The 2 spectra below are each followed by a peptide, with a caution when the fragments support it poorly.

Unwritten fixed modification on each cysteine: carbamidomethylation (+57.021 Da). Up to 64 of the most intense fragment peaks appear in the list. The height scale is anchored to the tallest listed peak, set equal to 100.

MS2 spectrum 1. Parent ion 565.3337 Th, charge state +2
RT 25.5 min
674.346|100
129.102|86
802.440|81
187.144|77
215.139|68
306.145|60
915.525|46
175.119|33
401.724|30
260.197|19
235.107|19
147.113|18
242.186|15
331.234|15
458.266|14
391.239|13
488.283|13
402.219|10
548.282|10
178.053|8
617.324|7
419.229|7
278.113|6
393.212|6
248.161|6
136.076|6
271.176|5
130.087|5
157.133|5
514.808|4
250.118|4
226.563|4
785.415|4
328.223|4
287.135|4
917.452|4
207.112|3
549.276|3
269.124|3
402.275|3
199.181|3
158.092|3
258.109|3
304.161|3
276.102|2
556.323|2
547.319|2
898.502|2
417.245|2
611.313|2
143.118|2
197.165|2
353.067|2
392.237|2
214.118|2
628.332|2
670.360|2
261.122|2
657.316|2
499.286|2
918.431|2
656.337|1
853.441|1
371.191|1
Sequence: TLIKGEAIER (50%) / TLLKGEAIER (50%)
Fragment matches (top candidate): 158.092 (y(1)-NH3), 175.119 (y(1)), 187.144 (a(2)), 215.139 (b(2)), 242.186 (internal IK), 258.109 (internal GEA), 287.135 (y(2)-NH3), 304.161 (y(2)), 328.223 (b(3)), 371.191 (internal GEAI), 393.212 (y(7)-NH3++), 401.724 (y(7)++), 417.245 (y(3)), 458.266 (y(8)++), 488.283 (y(4)), 514.808 (y(9)++), 556.323 (prec-H2O++), 617.324 (y(5)), 656.337 (y(6)-H2O), 657.316 (y(6)-NH3), 674.346 (y(6)), 785.415 (y(7)-NH3), 802.440 (y(7)), 898.502 (y(8)-NH3), 915.525 (y(8))

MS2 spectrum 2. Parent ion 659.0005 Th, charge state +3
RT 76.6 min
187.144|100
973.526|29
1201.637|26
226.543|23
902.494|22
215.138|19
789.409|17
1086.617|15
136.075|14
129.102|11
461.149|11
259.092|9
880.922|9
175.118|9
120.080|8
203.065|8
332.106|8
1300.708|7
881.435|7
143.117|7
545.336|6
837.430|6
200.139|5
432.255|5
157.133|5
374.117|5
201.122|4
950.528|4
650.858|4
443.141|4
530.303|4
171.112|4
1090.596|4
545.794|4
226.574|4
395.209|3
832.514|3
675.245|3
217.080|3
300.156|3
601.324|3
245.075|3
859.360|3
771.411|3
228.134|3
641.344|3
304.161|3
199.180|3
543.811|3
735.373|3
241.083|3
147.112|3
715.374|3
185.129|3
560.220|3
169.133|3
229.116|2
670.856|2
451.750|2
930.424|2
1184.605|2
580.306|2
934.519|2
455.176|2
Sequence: TLSDEEVDLALEDIKER (75%) / TLSDEEVDLAIEDIKER (25%)
Fragment matches (top candidate): 157.133 (internal LA-CO), 175.118 (y(1)), 185.129 (internal LA), 187.144 (a(2)), 201.122 (internal LS), 203.065 (internal SD), 215.138 (b(2)), 217.080 (internal DE-CO), 229.116 (internal EV), 241.083 (internal EE-H2O), 245.075 (internal DE), 259.092 (internal EE), 300.156 (internal DLA), 304.161 (y(2)), 332.106 (internal SDE), 374.117 (internal DEE), 395.209 (y(6)++), 432.255 (y(3)), 451.750 (y(7)++), 461.149 (internal SDEE), 543.811 (y(9)++), 545.336 (y(4)), 601.324 (y(10)++), 650.858 (y(11)++), 715.374 (y(12)++), 789.409 (y(6)), 880.922 (y(15)++), 902.494 (y(7)), 973.526 (y(8)), 1086.617 (y(9)), 1184.605 (y(10)-NH3), 1201.637 (y(10)), 1300.708 (y(11))

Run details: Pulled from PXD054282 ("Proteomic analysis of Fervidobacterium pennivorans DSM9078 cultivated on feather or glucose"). Organism: Fervidobacterium pennivorans DSM 9078. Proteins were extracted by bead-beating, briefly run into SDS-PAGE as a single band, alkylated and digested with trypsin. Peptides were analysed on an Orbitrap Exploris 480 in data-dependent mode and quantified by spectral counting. The protease here was trypsin. Instrument = Orbitrap Exploris 480.